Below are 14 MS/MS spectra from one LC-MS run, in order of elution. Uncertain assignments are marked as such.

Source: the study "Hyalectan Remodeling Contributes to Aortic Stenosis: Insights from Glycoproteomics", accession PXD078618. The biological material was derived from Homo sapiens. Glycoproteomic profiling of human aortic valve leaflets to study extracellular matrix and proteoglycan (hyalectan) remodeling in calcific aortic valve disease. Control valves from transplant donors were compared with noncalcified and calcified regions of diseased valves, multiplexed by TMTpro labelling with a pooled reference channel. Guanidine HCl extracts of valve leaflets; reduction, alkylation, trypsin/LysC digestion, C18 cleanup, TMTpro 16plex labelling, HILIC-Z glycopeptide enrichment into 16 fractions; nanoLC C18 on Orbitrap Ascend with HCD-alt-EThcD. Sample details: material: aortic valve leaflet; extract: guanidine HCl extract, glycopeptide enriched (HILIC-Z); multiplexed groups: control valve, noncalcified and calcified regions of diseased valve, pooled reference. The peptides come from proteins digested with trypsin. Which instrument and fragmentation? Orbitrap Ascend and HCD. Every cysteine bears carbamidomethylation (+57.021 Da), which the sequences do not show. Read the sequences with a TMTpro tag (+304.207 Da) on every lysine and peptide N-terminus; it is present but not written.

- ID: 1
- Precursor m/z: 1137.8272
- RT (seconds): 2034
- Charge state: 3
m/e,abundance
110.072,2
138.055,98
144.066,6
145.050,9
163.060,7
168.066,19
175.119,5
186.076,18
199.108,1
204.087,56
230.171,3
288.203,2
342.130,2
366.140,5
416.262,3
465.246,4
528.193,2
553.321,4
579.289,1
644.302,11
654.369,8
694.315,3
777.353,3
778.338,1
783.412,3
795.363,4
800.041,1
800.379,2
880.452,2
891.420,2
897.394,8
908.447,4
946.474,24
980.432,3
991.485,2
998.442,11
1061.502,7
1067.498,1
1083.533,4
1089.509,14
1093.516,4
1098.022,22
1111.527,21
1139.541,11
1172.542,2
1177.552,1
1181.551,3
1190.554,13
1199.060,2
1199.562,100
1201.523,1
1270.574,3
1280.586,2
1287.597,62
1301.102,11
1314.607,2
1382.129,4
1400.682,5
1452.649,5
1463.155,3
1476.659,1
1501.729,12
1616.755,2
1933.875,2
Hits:
#1 CN[Glycan:HexNAc2Hex5]DTIPEDYETHQLR: 90%
Formula: C132[13C]7H220N26[15N]2O68S | Calculated mass: 3410.4514 Da | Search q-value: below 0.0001 | Protein: Cartilage oligomeric matrix protein (COMP, P49747)
Matched peaks:
  110.072 imm H
  138.055 HexNAc fragment
  144.066 HexNAc fragment
  168.066 HexNAc-2H2O
  175.119 y1
  186.076 HexNAc-H2O
  204.087 HexNAc
  288.203 y2
  342.130 int PED
  366.140 HexHexNAc
  416.262 y3
  465.246 b1
  528.193 Hex2HexNAc
  553.321 y4
  579.289 b2
  644.302 y10 2+
  654.369 y5
  694.315 b3
  777.353 b4-H2O
  778.338 b4-NH3
  783.412 y6
  795.363 b4
  800.041 Y1 3+
  800.379 Y1 3+ 13C
  880.452 a5
  891.420 b5-NH3
  908.447 b5
  946.474 y7
  1061.502 y8
  1098.022 Y0 2+
  1172.542 y9-H2O
  1190.554 y9
  1199.562 Y1 2+
  1270.574 y10-NH3
  1287.597 y10
  1301.102 Y2 2+
  1382.129 Y3 2+
  1400.682 y11
  1463.155 Y4 2+
  1501.729 y12
  1616.755 y13

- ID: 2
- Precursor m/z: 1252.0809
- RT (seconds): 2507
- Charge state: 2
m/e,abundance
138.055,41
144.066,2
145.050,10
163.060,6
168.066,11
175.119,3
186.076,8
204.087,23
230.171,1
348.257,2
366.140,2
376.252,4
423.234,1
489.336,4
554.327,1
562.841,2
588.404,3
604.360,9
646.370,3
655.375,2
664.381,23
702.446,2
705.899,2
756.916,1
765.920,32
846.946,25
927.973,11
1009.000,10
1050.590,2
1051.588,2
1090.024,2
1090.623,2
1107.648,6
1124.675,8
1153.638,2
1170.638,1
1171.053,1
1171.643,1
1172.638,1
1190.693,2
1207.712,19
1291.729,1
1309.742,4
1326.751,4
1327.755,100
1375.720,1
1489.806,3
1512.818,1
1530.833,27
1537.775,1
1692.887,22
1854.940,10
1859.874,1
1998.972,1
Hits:
#1 ALVN[Glycan:HexNAc2Hex6]FTR: 90%
Formula: C97[13C]7H172N14[15N]2O53 | Calculated mass: 2502.1431 Da | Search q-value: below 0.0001 | Protein: Basement membrane-specific heparan sulfate proteoglycan core protein (HSPG2, P98160)
Matched peaks:
  138.055 HexNAc fragment
  144.066 HexNAc fragment
  168.066 HexNAc-2H2O
  175.119 y1
  186.076 HexNAc-H2O
  204.087 HexNAc
  348.257 a1
  366.140 HexHexNAc
  376.252 b1
  423.234 y3
  489.336 b2
  562.841 Y0 2+
  588.404 b3
  664.381 Y1 2+
  702.446 b4
  765.920 Y2 2+
  846.946 Y3 2+
  927.973 Y4 2+
  1009.000 Y5 2+
  1124.675 Y0
  1327.755 Y1
  1530.833 Y2
  1692.887 Y3
  1854.940 Y4

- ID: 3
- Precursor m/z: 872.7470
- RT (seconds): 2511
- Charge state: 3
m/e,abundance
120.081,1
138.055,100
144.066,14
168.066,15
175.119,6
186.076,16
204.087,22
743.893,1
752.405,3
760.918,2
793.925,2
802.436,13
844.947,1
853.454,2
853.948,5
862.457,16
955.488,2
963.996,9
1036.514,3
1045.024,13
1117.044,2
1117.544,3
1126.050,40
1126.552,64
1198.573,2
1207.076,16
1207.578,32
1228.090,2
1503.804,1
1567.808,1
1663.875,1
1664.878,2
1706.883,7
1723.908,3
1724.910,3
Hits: not identified

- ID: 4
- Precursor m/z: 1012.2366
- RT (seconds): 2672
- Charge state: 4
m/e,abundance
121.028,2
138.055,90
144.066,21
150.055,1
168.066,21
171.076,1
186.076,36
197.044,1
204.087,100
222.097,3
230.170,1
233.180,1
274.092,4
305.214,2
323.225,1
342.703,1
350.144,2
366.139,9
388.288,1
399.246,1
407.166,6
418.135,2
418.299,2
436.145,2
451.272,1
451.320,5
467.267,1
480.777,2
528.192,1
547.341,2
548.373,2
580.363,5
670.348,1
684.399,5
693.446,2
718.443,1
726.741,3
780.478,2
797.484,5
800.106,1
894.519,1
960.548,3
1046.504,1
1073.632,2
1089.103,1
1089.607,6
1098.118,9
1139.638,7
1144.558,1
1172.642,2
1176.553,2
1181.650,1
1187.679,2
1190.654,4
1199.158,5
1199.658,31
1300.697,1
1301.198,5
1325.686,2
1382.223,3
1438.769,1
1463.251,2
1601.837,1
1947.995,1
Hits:
#1 LEHLYLNNNSIEK plus an N-glycan near 1851 Da; its composition is open: 90%
Matched peaks:
  138.055 HexNAc fragment
  144.066 HexNAc fragment
  168.066 HexNAc-2H2O
  186.076 HexNAc-H2O
  204.087 HexNAc
  305.214 intact tag
  342.703 b3 2+
  366.139 HexHexNAc
  399.246 b4 2+
  418.299 b1
  451.320 y1
  480.777 b5 2+
  528.192 Hex2HexNAc
  547.341 b2
  580.363 y2
  684.399 b3
  693.446 y3
  780.478 y4
  797.484 b4
  800.106 Y1 3+
  894.519 y5
  960.548 b5
  1073.632 b6
  1098.118 Y0 2+
  1187.679 b7
  1199.658 Y1 2+
  1301.198 Y2 2+
  1382.223 Y3 2+
  1463.251 Y4 2+

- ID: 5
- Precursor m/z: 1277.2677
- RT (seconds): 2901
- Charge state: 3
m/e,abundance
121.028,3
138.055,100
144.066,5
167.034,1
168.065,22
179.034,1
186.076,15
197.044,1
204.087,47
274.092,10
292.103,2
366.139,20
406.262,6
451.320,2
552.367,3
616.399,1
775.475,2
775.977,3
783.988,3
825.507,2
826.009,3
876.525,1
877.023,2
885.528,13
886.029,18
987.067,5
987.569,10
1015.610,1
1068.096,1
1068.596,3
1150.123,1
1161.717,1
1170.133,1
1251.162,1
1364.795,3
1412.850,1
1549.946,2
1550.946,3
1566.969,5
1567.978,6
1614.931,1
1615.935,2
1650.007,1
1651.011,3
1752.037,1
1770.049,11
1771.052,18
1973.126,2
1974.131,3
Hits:
#1 TPLTANITK with an N-glycan of about 2263 Da, composition not settled: 90%
Matched peaks:
  138.055 HexNAc fragment
  144.066 HexNAc fragment
  168.065 HexNAc-2H2O
  186.076 HexNAc-H2O
  204.087 HexNAc
  274.092 NeuAc-H2O
  292.103 NeuAc
  366.139 HexHexNAc
  406.262 b1
  451.320 y1
  552.367 y2
  616.399 b3
  783.988 Y0 2+
  885.528 Y1 2+
  886.029 Y1 2+ 13C
  987.067 Y2 2+
  987.569 Y2 2+ 13C
  1015.610 b7
  1068.096 Y3 2+
  1068.596 Y3 2+ 13C
  1161.717 y8
  1566.969 Y0
  1567.978 Y0 13C
  1770.049 Y1
  1771.052 Y1 13C
  1973.126 Y2
  1974.131 Y2 13C

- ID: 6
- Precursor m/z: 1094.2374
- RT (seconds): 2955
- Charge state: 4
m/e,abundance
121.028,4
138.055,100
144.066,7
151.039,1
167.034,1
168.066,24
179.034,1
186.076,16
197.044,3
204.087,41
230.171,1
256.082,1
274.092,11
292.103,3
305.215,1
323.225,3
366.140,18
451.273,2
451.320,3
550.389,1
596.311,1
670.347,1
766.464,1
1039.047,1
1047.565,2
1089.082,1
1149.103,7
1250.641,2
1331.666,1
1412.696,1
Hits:
#1 EGHFYYN[Glycan:HexNAc5Hex6NeuAc1]ISEVK at M+1: 90%
Formula: C172[13C]14H288N24[15N]4O90 | Calculated mass: 4371.9171 Da | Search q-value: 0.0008 | Protein: Phospholipid transfer protein (PLTP, P55058)
Matched peaks:
  138.055 HexNAc fragment
  144.066 HexNAc fragment
  168.066 HexNAc-2H2O
  186.076 HexNAc-H2O
  204.087 HexNAc
  274.092 NeuAc-H2O
  292.103 NeuAc
  305.215 intact tag
  366.140 HexHexNAc
  451.320 y1
  550.389 y2
  766.464 y4
  1047.565 Y0 2+
  1149.103 Y1 2+
  1250.641 Y2 2+
  1331.666 Y3 2+
  1412.696 Y4 2+

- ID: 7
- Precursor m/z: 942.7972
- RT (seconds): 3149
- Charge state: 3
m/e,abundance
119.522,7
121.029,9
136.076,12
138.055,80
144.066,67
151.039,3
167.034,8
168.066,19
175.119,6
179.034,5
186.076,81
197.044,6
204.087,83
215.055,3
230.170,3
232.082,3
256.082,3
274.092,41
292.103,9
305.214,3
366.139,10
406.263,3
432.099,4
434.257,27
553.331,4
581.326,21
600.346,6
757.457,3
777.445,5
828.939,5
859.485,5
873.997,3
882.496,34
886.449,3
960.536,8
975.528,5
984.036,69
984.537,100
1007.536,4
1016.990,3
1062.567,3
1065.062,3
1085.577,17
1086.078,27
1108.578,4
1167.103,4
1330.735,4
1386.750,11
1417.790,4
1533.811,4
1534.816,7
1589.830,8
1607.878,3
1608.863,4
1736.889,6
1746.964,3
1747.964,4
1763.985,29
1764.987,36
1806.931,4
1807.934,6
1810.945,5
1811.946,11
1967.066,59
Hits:
#1 EFPVTETPLVTAR plus O-linked sugar of composition HexNAc3Hex1NeuAc1 (+1062.386 Da), site not determined: 90%
Matched peaks:
  138.055 HexNAc fragment
  144.066 HexNAc fragment
  168.066 HexNAc-2H2O
  175.119 y1
  186.076 HexNAc-H2O
  204.087 HexNAc
  274.092 NeuAc-H2O
  292.103 NeuAc
  305.214 intact tag
  366.139 HexHexNAc
  406.263 a1
  434.257 b1
  553.331 a2
  581.326 b2
  757.457 y7
  777.445 b4
  882.496 Y0 2+
  984.036 Y1 2+
  984.537 Y1 2+ 13C
  1007.536 b6
  1108.578 b7
  1330.735 y12
  1417.790 b10
  1763.985 Y0
  1764.987 Y0 13C
  1967.066 Y1

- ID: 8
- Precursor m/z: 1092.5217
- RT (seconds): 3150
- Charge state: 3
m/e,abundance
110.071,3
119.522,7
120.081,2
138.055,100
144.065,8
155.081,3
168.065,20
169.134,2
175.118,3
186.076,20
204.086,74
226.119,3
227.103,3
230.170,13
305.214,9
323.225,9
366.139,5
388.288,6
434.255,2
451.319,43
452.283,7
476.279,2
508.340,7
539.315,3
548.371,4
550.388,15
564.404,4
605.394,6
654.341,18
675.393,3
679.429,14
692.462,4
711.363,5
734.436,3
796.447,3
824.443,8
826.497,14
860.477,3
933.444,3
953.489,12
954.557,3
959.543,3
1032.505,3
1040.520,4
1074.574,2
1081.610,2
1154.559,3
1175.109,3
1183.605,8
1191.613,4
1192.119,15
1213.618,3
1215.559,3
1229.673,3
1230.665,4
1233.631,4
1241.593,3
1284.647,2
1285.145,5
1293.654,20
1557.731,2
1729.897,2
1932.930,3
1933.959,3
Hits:
#1 FSDGLESN[Glycan:HexNAc2Hex3]SSTQFEVK: 90%
Formula: C126[13C]14H221N23[15N]4O61 | Calculated mass: 3274.5372 Da | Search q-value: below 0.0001
Matched peaks:
  120.081 imm F
  138.055 HexNAc fragment
  144.065 HexNAc fragment
  168.065 HexNAc-2H2O
  186.076 HexNAc-H2O
  204.086 HexNAc
  305.214 intact tag
  366.139 HexHexNAc
  451.319 y1
  452.283 b1
  539.315 b2
  550.388 y2
  654.341 b3
  679.429 y3
  711.363 b4
  796.447 a5
  824.443 b5
  826.497 y4
  953.489 b6
  954.557 y5
  1040.520 b7
  1154.559 b8
  1192.119 Y0 2+
  1229.673 y8
  1241.593 b9
  1293.654 Y1 2+
  1557.731 b12
  1729.897 y13

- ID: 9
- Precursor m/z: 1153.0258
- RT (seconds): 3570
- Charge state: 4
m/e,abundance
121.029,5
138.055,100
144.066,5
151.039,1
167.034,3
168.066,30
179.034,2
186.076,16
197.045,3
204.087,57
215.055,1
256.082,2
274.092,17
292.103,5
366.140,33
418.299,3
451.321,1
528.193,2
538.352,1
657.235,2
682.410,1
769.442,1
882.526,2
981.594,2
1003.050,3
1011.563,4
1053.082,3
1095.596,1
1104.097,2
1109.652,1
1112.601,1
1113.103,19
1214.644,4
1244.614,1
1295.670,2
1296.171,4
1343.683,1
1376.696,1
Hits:
#1 ITYSIVQTNCSK carrying about 2587 Da of N-glycan of unsettled composition: 90%
Matched peaks:
  138.055 HexNAc fragment
  144.066 HexNAc fragment
  168.066 HexNAc-2H2O
  186.076 HexNAc-H2O
  204.087 HexNAc
  274.092 NeuAc-H2O
  292.103 NeuAc
  366.140 HexHexNAc
  418.299 b1
  451.321 y1
  528.193 Hex2HexNAc
  538.352 y2
  657.235 HexHexNAcNeuAc
  682.410 b3
  769.442 b4
  882.526 b5
  981.594 b6
  1011.563 Y0 2+
  1109.652 b7
  1113.103 Y1 2+
  1214.644 Y2 2+
  1295.670 Y3 2+
  1296.171 Y3 2+ 13C
  1376.696 Y4 2+

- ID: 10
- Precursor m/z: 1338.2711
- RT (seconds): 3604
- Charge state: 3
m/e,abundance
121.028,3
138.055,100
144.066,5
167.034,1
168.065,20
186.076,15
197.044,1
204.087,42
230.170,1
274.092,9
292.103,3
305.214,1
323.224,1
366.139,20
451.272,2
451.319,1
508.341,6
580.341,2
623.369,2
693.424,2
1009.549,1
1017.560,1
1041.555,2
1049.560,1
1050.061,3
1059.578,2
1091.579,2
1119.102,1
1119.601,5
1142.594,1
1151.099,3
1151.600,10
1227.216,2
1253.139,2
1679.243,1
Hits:
#1 GAFISN[Glycan:HexNAc4Hex5NeuAc1]FSM[Oxidation]TVDGK at M+1: 90%
Formula: C154[13C]14H269N23[15N]4O81S | Calculated mass: 4010.7832 Da | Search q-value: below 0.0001 | Protein: Inter-alpha-trypsin inhibitor heavy chain H2 (ITIH2, P19823)
Matched peaks:
  138.055 HexNAc fragment
  144.066 HexNAc fragment
  168.065 HexNAc-2H2O
  186.076 HexNAc-H2O
  204.087 HexNAc
  274.092 NeuAc-H2O
  292.103 NeuAc
  305.214 intact tag
  366.139 HexHexNAc
  451.319 y1
  508.341 y2
  580.341 b3
  623.369 y3
  693.424 b4
  1049.560 Y0 2+
  1050.061 Y0 2+ 13C
  1151.099 Y1 2+
  1151.600 Y1 2+ 13C

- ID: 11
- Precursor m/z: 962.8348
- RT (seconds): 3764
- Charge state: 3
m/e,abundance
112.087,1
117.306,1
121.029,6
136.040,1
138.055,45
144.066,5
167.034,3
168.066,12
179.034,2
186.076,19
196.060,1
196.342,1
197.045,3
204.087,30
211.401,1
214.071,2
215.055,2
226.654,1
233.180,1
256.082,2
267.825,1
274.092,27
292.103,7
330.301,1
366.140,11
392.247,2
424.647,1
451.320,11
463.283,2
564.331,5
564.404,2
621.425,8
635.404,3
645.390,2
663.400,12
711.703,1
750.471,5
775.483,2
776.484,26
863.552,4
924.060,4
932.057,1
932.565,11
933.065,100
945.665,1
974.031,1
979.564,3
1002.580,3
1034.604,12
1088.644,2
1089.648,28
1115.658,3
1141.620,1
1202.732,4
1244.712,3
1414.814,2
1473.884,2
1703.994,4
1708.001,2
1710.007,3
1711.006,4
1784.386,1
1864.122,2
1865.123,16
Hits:
#1 SATVIPEIEGIK plus O-linked sugar of composition HexNAc2Hex2NeuAc1 (+1021.360 Da), site not determined: 90%
Matched peaks:
  138.055 HexNAc fragment
  144.066 HexNAc fragment
  168.066 HexNAc-2H2O
  186.076 HexNAc-H2O
  204.087 HexNAc
  274.092 NeuAc-H2O
  292.103 NeuAc
  366.140 HexHexNAc
  392.247 b1
  451.320 y1
  463.283 b2
  564.331 b3
  564.404 y2
  621.425 y3
  635.404 a4
  645.390 b4-H2O
  663.400 b4
  750.471 y4
  776.484 b5
  863.552 y5
  933.065 Y0 2+
  1002.580 b7
  1034.604 Y1 2+
  1089.648 y7
  1115.658 b8
  1202.732 y8
  1244.712 b9
  1414.814 b11
  1473.884 y11
  1865.123 Y0

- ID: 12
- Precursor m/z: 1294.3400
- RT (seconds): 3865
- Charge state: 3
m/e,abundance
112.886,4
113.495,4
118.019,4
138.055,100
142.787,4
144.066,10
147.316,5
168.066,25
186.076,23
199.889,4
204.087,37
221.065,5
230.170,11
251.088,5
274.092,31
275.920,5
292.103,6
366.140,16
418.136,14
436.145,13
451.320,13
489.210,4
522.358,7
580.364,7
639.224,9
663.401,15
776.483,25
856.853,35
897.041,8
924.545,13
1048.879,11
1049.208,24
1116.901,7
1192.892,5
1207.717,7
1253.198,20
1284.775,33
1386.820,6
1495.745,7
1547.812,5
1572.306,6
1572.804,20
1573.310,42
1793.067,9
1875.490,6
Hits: unknown

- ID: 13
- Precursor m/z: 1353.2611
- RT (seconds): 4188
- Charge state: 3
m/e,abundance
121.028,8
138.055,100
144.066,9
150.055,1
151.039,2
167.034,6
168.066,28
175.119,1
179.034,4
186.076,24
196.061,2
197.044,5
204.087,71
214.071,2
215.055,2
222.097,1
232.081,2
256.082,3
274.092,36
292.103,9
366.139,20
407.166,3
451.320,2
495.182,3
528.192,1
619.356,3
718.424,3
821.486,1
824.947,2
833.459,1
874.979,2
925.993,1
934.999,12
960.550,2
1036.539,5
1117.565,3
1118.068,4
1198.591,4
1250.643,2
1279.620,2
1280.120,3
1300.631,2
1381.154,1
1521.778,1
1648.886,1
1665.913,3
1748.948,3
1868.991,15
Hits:
#1 NASEIEVPFVTR with an N-glycan of about 2392 Da, composition not settled: 90%
Matched peaks:
  138.055 HexNAc fragment
  144.066 HexNAc fragment
  168.066 HexNAc-2H2O
  175.119 y1
  186.076 HexNAc-H2O
  204.087 HexNAc
  274.092 NeuAc-H2O
  292.103 NeuAc
  366.139 HexHexNAc
  528.192 Hex2HexNAc
  619.356 y5
  718.424 y6
  833.459 Y0 2+
  934.999 Y1 2+
  960.550 y8
  1036.539 Y2 2+
  1117.565 Y3 2+
  1118.068 Y3 2+ 13C
  1198.591 Y4 2+
  1279.620 Y5 2+
  1280.120 Y5 2+ 13C
  1665.913 Y0
  1868.991 Y1

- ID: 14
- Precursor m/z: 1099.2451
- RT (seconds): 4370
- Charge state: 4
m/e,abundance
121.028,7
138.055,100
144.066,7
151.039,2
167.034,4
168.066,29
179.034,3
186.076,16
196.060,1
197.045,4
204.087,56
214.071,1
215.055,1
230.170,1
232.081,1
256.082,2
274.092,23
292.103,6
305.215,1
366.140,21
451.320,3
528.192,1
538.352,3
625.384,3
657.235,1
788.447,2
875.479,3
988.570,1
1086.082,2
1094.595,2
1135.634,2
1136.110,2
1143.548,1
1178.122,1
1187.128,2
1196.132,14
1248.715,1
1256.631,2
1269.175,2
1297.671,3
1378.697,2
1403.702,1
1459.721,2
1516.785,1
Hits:
#1 NETYQLFLSYSSK, glycosylated (about 2206 Da of glycan, composition uncertain): 90%
Matched peaks:
  138.055 HexNAc fragment
  144.066 HexNAc fragment
  168.066 HexNAc-2H2O
  186.076 HexNAc-H2O
  204.087 HexNAc
  274.092 NeuAc-H2O
  292.103 NeuAc
  305.215 intact tag
  366.140 HexHexNAc
  451.320 y1
  528.192 Hex2HexNAc
  538.352 y2
  625.384 y3
  657.235 HexHexNAcNeuAc
  788.447 y4
  875.479 y5
  988.570 y6
  1094.595 Y0 2+
  1135.634 y7
  1196.132 Y1 2+
  1248.715 y8
  1297.671 Y2 2+
  1378.697 Y3 2+
  1459.721 Y4 2+